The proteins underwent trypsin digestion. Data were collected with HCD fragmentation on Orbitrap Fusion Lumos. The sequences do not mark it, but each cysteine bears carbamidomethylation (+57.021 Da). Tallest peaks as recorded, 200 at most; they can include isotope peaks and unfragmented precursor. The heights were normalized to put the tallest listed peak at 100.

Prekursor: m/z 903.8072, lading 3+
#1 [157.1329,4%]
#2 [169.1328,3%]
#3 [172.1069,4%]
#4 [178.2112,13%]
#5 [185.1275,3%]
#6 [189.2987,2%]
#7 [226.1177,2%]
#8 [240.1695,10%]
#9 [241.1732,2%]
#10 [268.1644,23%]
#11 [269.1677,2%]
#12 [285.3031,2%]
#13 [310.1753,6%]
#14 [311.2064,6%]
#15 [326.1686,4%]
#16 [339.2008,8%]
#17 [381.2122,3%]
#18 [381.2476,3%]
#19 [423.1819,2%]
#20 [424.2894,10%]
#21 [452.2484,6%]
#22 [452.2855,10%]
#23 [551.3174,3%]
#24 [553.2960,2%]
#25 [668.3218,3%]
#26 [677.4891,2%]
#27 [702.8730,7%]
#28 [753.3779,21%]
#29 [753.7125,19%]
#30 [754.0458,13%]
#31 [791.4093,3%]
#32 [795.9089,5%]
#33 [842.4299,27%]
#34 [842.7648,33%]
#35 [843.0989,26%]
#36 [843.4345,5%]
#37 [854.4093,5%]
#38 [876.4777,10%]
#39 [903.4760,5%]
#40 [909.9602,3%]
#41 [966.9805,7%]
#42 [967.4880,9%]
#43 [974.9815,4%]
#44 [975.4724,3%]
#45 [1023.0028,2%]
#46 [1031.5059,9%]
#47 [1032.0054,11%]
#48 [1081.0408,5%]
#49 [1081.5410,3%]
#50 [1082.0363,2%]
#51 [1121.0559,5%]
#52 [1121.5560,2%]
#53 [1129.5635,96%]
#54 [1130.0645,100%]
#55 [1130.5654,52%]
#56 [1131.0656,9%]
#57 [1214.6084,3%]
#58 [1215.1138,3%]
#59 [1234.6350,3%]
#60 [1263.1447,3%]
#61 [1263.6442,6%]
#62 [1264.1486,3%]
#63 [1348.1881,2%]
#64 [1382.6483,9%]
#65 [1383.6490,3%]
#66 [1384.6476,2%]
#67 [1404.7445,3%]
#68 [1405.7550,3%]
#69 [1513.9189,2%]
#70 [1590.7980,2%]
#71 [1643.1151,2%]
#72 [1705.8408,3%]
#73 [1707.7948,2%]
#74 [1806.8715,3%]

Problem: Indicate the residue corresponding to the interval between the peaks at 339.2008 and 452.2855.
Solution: A residue mass of 113.0841, that of leucine or isoleucine (L/I), matches the observed gap of 113.0847.

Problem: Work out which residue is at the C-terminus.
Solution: Lysine, written K.

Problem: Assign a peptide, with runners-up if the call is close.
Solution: LAPGIPVENLDADAVSRDPEVVAAYK
ID confidence: 99%
Also possible: -

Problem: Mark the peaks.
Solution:
- 1130.0645: y21(2+)+i
- 1129.5635: y21(2+)
- 1130.5654: y21(2+)+2i
- 842.7648: y24(3+)+i
- 842.4299: y24(3+)
- 843.0989: y24(3+)+2i
- 268.1644: internal PGI
- 1032.0054: y19(2+)+i
- 452.2855: b5
- 876.4777: y8
- 424.2894: a5
- 1131.0656: y21(2+)+3i
- 1031.5059: y19(2+)
- 967.4880: y18(2+)+i
- 339.2008: b4
- 966.9805: y18(2+)
- 702.8730: y13(2+)
- 1263.6442: y24(2+)+i
- 452.2484: y4
- 311.2064: a4
- 310.1753: y2
- 843.4345: y24(3+)+3i
- 1081.0408: y20(2+)
- 1121.0559: b22-NH3(2+)
- 795.9089: y15(2+)
- 326.1686: internal PVE
- 157.1329: a2
- 1263.1447: y24(2+)
- 668.3218: internal PVENLD
- 909.9602: y17(2+)
- 1215.1138: y23(2+)+i
- 1404.7445: y13
- 551.3174: y5
- 1081.5410: y20(2+)+i
- 1405.7550: y13+i
- 1264.1486: y24(2+)+2i
- 1214.6084: y23(2+)
- 381.2122: y3
- 1705.8408: y16
- 185.1275: b2
- 1234.6350: y11
- 553.2960: internal PVENL
- 1023.0028: y19-NH3(2+)
- 1082.0363: y20(2+)+2i
- 226.1177: internal APG
- 1590.7980: y15
- 1121.5560: b22-NH3(2+)+i
- 269.1677: internal PGI+i